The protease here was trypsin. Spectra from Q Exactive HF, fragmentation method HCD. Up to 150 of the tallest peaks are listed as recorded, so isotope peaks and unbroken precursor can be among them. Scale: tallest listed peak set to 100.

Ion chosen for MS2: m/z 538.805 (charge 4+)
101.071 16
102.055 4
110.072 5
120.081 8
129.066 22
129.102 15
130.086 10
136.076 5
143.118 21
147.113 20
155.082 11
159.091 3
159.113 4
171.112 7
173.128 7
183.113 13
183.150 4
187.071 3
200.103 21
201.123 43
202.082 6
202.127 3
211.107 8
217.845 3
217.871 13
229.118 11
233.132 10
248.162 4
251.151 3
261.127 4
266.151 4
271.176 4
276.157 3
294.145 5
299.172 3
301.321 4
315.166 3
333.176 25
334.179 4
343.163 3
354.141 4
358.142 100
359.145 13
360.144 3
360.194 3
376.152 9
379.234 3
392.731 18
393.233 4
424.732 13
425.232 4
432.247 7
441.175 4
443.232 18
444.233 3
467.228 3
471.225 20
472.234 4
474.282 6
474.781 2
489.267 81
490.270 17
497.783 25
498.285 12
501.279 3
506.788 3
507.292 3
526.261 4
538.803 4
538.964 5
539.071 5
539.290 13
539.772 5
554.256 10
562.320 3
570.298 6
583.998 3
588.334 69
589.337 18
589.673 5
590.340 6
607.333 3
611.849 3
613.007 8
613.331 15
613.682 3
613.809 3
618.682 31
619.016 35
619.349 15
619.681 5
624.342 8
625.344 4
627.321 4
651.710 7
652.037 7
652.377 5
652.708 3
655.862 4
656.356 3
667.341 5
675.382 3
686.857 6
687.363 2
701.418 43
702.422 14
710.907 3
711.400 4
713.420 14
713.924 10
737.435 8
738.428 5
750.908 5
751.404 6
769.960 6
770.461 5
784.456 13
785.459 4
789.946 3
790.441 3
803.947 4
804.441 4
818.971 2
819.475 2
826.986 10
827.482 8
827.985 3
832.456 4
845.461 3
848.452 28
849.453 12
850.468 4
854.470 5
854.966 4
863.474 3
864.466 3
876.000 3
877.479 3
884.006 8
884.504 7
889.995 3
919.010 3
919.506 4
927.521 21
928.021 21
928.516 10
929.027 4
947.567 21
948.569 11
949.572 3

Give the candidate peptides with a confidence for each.
GAAVSNNIVVRPSRSPLWTK
Est. probability: 99%
Other possibilities: n/a

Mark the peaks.
619.02 = y16³⁺ M+1 | 618.68 = y16³⁺ | 129.07 = b2 | 927.52 = y16²⁺ | 200.10 = b3 | 928.02 = y16²⁺ M+1 | 147.11 = y1 | 101.07 = a2 | 619.35 = y16³⁺ M+2 | 129.10 = y1-H2O | 713.42 = y12²⁺ | 826.99 = y14²⁺ | 130.09 = y1-NH3 | 928.52 = y16²⁺ M+2 | 713.92 = y12²⁺ M+1 | 827.48 = y14²⁺ M+1 | 624.34 = b13-H2O²⁺ | 884.01 = y15²⁺ | 884.50 = y15²⁺ M+1 | 651.71 = y17³⁺ | 769.96 = y13²⁺ | 619.68 = y16³⁺ M+3 | 770.46 = y13²⁺ M+1 | 271.18 = a4 | 711.40 = b14²⁺ | 248.16 = y2 | 919.51 = y16-NH3²⁺ M+1 | 538.80 = precursor⁴⁺ | 919.01 = y16-NH3²⁺ | 827.99 = y14²⁺ M+2 | 675.38 = y18³⁺ | 506.79 = y18⁴⁺ | 159.09 = W immonium | 299.17 = b4